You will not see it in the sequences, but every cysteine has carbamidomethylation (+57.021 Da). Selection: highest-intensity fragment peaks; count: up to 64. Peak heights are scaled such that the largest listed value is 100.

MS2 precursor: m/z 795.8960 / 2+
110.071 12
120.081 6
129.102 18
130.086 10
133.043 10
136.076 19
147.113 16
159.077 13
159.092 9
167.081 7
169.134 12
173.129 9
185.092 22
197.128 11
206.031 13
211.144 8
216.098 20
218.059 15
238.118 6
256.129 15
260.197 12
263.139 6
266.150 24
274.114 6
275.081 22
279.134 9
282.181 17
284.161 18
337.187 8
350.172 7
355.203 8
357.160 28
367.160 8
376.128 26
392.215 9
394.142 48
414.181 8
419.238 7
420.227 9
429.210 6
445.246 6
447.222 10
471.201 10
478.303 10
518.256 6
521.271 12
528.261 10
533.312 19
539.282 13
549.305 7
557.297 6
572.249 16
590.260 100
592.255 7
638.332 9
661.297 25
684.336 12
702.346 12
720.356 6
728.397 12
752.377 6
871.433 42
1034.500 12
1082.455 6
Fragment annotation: 590.26 -> y6 | 394.14 -> y4 | 871.43 -> y9 | 357.16 -> internal PVC | 376.13 -> y4-18 | 661.30 -> y7 | 266.15 -> internal PSV-18 | 185.09 -> b2-18 | 275.08 -> internal CGG | 216.10 -> y3-18 | 136.08 -> Y immonium | 284.16 -> internal PSV | 282.18 -> internal PLA | 572.25 -> y6-18 | 256.13 -> b3-18 | 218.06 -> internal CG | 159.08 -> y2-18 | 539.28 -> b6-18 | 1034.50 -> y10 | 702.35 -> b7-18 | 169.13 -> internal PV-28 | 197.13 -> internal PV | 133.04 -> C(cam) immonium | 471.20 -> internal PVCGG | 478.30 -> internal PLAPV | 447.22 -> internal PSVY | 638.33 -> internal PLAPVC | 414.18 -> internal PVCG | 211.14 -> internal PL | 350.17 -> internal SVY | 557.30 -> b6 | 263.14 -> internal VY | 720.36 -> b7 | 445.25 -> internal YPLA
Rank 1: TTAPSVYPLAPVCGGT
Confidence in the match: fairly high, 90%
Close rivals: none close
Monoisotopic mass: 1589.7759 Da; Mass error: +0.9 ppm; Peptide ends: one end was not made by the enzyme

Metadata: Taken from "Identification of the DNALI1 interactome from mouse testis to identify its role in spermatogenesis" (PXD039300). Source organism: Mus musculus. The digesting enzyme was trypsin. Fragments with a clear isotope pattern were recalculated as singly charged ions.